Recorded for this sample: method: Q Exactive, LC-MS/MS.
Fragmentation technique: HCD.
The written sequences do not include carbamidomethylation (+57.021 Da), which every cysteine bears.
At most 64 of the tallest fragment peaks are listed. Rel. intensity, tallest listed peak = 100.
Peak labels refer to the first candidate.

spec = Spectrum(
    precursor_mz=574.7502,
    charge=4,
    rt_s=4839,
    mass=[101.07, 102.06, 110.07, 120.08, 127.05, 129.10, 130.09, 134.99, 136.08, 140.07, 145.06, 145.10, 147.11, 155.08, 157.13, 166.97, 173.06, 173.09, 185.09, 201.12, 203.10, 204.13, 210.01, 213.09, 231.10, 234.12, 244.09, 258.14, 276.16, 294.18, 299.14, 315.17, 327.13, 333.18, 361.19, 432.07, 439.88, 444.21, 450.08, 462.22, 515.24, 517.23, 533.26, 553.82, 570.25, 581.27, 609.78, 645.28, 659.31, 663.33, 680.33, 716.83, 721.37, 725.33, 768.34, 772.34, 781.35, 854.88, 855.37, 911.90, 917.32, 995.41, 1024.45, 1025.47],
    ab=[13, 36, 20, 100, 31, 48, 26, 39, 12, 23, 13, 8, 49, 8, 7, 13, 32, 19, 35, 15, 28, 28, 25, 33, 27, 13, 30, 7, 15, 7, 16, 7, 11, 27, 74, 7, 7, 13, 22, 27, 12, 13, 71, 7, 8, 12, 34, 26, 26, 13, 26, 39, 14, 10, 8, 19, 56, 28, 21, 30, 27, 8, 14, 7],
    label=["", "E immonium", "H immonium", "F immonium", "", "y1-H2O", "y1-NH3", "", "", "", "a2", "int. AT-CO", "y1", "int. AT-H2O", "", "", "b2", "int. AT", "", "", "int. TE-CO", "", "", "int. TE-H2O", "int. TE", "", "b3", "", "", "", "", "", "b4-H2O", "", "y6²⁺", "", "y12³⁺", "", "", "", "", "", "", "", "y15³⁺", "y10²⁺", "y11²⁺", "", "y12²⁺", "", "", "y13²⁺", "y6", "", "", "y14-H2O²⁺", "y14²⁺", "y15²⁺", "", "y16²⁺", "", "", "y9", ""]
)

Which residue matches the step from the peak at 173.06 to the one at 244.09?
With a residue mass of 71.04, alanine (A) matches the gap of 71.03.

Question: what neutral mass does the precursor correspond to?
In daltons, 2294.972, from (m/z − 1.00728) × 4.

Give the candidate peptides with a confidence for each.
GDATENFEDVGHSTDAREMSK
ID confidence: confident

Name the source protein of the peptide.
Cytochrome b5 (CYB5A, P00167), residues 57 to 77.

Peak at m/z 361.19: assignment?
The peak at m/z 361.19 belongs to y6²⁺, i.e. the last 6 residues (AREMSK), charge 2+.